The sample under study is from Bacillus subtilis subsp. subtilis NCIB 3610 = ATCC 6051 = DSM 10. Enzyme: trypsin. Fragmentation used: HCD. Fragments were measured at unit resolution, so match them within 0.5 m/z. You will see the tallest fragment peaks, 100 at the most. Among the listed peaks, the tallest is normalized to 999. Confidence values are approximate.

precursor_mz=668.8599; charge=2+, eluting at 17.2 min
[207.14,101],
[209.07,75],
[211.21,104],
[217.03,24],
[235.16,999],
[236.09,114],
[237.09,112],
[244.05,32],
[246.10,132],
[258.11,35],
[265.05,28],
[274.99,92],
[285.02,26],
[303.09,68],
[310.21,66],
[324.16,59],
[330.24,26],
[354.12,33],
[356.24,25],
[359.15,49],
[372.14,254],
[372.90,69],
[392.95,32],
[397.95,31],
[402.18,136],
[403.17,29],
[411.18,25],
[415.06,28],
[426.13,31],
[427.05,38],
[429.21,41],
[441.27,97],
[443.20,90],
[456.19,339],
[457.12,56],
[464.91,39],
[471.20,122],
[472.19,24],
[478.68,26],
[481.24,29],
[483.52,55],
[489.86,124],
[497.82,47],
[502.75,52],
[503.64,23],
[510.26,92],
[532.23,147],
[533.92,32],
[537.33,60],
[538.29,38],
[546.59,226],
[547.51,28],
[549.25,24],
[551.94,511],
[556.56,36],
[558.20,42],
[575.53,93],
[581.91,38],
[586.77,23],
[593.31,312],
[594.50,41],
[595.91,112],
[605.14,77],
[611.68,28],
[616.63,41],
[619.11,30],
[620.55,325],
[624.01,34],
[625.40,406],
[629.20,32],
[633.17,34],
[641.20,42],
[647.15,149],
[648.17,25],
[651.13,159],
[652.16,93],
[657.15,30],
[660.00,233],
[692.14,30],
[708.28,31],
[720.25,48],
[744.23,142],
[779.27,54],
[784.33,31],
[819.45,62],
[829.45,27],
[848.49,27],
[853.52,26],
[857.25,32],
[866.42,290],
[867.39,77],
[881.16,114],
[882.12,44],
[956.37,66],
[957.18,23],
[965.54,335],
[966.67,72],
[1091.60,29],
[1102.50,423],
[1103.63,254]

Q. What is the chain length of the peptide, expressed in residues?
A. Length: 12 residues.

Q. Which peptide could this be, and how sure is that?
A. PHHVSADHPLVK [99%]

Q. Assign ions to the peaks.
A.
246.10: y2
359.15: y3
456.19: y4
593.31: y5
708.28: y6
866.42: y8
965.54: y9
1102.50: y10
551.94: y10^2+
620.55: y11^2+
235.16: b2
372.14: b3
471.20: b4
558.20: b5
629.20: b6
744.23: b7
441.27: b8^2+
489.86: b9^2+
1091.60: b10
595.91: b11^2+
848.49: y8-18
217.03: b2-18
354.12: b3-18
207.14: a2
443.20: a4
660.00: parent-18^2+
457.12: y4 isotope
472.19: b4 isotope
594.50: y5 isotope
867.39: y8 isotope
966.67: y9 isotope
1103.63: y10 isotope

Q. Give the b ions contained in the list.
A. b2, b3, b4, b5, b6, b7, b8, b9, b10 and b11.

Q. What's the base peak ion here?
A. At m/z 235.16: b2, corresponding to the first 2 residues (PH), charge 1+.